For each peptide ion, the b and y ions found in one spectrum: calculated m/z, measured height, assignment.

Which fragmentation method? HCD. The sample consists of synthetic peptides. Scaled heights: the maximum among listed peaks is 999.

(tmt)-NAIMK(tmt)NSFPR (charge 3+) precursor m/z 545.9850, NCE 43
175.119: 639 [y1]
210.124: 20 [y3++]
272.172: 509 [y2]
344.213: 569 [b1]
415.250: 999 [b2]
419.240: 150 [y3]
506.272: 180 [y4]
508.820: 390 [b5++]
528.334: 619 [b3]
554.810: 100 [y7++]
565.841: 519 [b6++]
609.357: 410 [b7++]
611.352: 90 [y8++]
620.315: 160 [y5]
646.871: 80 [y9++]
659.375: 250 [b4]
682.892: 110 [b8++]
731.418: 150 [b9++]
1108.614: 70 [y7]

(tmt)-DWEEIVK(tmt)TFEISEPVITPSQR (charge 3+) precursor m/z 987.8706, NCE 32
175.119: 222 [y1]
345.197: 389 [b1]
487.262: 333 [y4]
531.276: 111 [b2]
588.310: 222 [y5]
660.319: 166 [b3]
679.890: 389 [b7++]
701.394: 166 [y6]
730.414: 278 [b8++]
789.362: 333 [b4]
803.948: 278 [b9++]
868.469: 777 [b10++]
897.515: 999 [y8]
902.446: 222 [b5]
925.011: 389 [b11++]
968.527: 278 [b12++]
981.049: 166 [y15++]
1001.514: 222 [b6]
1026.558: 166 [y9]
1030.583: 111 [y16++]
1033.048: 611 [b13++]
1081.575: 111 [b14++]
1087.125: 55 [y17++]
1113.590: 444 [y10]
1131.109: 222 [b15++]
1151.646: 111 [y18++]
1187.651: 111 [b16++]
1216.168: 111 [y19++]
1226.674: 278 [y11]
1238.175: 55 [b17++]
1309.207: 111 [y20++]
1355.717: 166 [y12]
1394.246: 111 [b20++]
1502.785: 166 [y13]
1603.833: 166 [y14]

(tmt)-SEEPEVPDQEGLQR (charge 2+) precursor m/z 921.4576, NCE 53
175.119: 799 [y1]
303.178: 120 [y2]
317.202: 999 [b1]
446.245: 879 [b2]
473.283: 300 [y4]
575.287: 679 [b3]
602.326: 30 [y5]
672.340: 160 [b4]
730.384: 130 [y6]
801.383: 290 [b5]
900.451: 20 [b6]
942.464: 20 [y8]
1041.532: 10 [y9]

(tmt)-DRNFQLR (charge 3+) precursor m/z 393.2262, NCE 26
175.119: 719 [y1]
251.153: 460 [b2++]
282.169: 80 [y4++]
288.203: 460 [y2]
308.174: 230 [b3++]
345.197: 300 [b1]
381.708: 160 [b4++]
416.262: 529 [y3]
417.241: 569 [y6++]
445.738: 999 [b5++]
501.298: 30 [b2]
502.280: 589 [b6++]
563.330: 360 [y4]
677.373: 250 [y5]
762.410: 20 [b4]
890.468: 70 [b5]

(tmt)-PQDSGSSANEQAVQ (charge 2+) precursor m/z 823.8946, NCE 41
147.076: 999 [y1]
246.145: 300 [y2]
455.282: 260 [b2]
570.308: 849 [b3]
657.341: 280 [b4]
714.362: 480 [b5]
801.394: 390 [b6]
888.426: 829 [b7]
959.463: 809 [b8]
1073.506: 310 [b9]
1202.549: 340 [b10]

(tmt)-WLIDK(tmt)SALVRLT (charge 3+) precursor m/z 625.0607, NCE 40
120.066: 60 [y1]
233.150: 70 [y2]
389.251: 140 [y3]
416.250: 719 [b1]
488.319: 60 [y4]
529.334: 549 [b2]
557.855: 180 [b5++]
558.869: 999 [y8++]
601.371: 380 [b6++]
616.382: 140 [y9++]
636.889: 939 [b7++]
642.418: 210 [b3]
672.440: 110 [y6]
672.924: 220 [y10++]
693.431: 769 [b8++]
729.466: 400 [y11++]
742.966: 330 [b9++]
757.445: 559 [b4]
759.472: 180 [y7]
1231.757: 70 [y9]
1344.841: 50 [y10]
1457.925: 30 [y11]

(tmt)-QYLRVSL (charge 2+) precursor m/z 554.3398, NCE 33
132.102: 240 [y1]
219.134: 599 [y2]
318.202: 90 [y3]
358.229: 460 [b1]
395.742: 999 [b4++]
445.276: 240 [b5++]
474.303: 260 [y4]
488.793: 719 [b6++]
521.292: 529 [b2]
587.388: 80 [y5]
634.376: 280 [b3]
750.451: 340 [y6]
790.477: 80 [b4]

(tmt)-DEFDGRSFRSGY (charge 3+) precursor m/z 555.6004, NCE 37
182.081: 110 [y1]
239.103: 50 [y2]
326.135: 10 [y3]
345.197: 110 [b1]
465.233: 999 [y8++]
474.240: 260 [b2]
475.232: 60 [b6++]
482.236: 40 [y4]
518.748: 10 [b7++]
522.747: 20 [y9++]
592.283: 30 [b8++]
596.281: 50 [y10++]
621.308: 110 [b3]
629.304: 60 [y5]
660.802: 100 [y11++]
716.336: 190 [y6]
736.335: 529 [b4]
793.357: 30 [b5]

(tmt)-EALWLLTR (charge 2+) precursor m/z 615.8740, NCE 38
175.119: 999 [y1]
276.167: 140 [y2]
359.213: 480 [b1]
389.251: 100 [y3]
430.250: 400 [b2]
502.335: 100 [y4]
543.334: 919 [b3]
688.414: 190 [y5]
729.413: 929 [b4]
801.498: 120 [y6]
842.497: 709 [b5]
872.535: 350 [y7]
955.581: 160 [b6]
1056.629: 90 [b7]

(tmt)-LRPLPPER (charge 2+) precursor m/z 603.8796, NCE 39
175.119: 999 [y1]
304.162: 10 [y2]
343.254: 180 [b1]
355.250: 60 [b4++]
401.214: 40 [y3]
403.776: 140 [b5++]
432.756: 20 [y7++]
452.303: 40 [b6++]
498.267: 250 [y4]
499.355: 100 [b2]
516.824: 50 [b7++]
596.408: 30 [b3]
611.351: 20 [y5]
708.404: 280 [y6]
709.492: 30 [b4]

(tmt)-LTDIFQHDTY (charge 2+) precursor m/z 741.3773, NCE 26
182.081: 10 [y1]
343.254: 30 [b1]
535.215: 190 [y4]
542.803: 210 [b7++]
559.329: 150 [b3]
600.317: 999 [b8++]
650.840: 679 [b9++]
663.273: 30 [y5]
672.413: 150 [b4]
810.342: 30 [y6]
819.481: 220 [b5]
923.426: 60 [y7]
947.540: 609 [b6]
1084.599: 40 [b7]
1139.500: 20 [y9]

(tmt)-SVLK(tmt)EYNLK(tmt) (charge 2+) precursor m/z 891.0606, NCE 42
317.202: 999 [b1]
376.276: 859 [y1]
416.271: 989 [b2]
443.810: 30 [b4++]
489.360: 380 [y2]
508.331: 90 [b5++]
529.355: 629 [b3]
589.863: 50 [b6++]
603.403: 290 [y3]
626.887: 50 [y6++]
646.884: 170 [b7++]
683.429: 50 [y7++]
732.963: 30 [y8++]
766.466: 300 [y4]
886.613: 390 [b4]
895.509: 220 [y5]
1015.655: 350 [b5]
1178.719: 110 [b6]
1252.767: 90 [y6]
1292.761: 280 [b7]
1365.851: 50 [y7]
1405.846: 40 [b8]

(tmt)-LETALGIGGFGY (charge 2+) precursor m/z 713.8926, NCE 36
182.081: 110 [y1]
239.103: 140 [y2]
343.254: 50 [b1]
386.171: 40 [y3]
472.297: 100 [b2]
573.345: 160 [b3]
644.382: 460 [b4]
757.466: 320 [b5]
814.487: 999 [b6]
927.571: 150 [b7]
984.593: 120 [b8]
1041.614: 240 [b9]